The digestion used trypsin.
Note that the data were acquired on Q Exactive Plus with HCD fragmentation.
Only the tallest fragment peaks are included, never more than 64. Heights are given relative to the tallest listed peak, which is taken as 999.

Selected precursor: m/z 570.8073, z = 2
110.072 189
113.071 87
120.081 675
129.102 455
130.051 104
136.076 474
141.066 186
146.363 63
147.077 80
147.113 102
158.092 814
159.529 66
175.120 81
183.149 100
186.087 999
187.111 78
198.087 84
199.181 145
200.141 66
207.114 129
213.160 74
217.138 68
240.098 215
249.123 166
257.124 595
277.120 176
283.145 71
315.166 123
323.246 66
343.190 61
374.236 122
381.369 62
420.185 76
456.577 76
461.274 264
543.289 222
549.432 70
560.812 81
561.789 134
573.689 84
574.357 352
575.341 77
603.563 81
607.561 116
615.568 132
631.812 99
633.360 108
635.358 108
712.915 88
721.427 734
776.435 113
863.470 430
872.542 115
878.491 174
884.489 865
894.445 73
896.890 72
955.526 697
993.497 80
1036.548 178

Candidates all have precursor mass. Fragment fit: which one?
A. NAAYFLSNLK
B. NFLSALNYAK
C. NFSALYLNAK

The answer is A, NAAYFLSNLK. Ion matches (b and y): 10 for A, 1 for B and 3 for C.

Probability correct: 0.99
Explained peaks: imm(F) = 120.081 | y1-H2O = 129.102 | imm(Y) = 136.076 | y1 = 147.113 | a2 = 158.092 | b2 = 186.087 | b3-NH3 = 240.098 | b3 = 257.124 | LSN internal = 315.166 | y3 = 374.236 | b4 = 420.185 | y4 = 461.274 | y5 = 574.357 | y6 = 721.427 | y7 = 884.489 | y8 = 955.526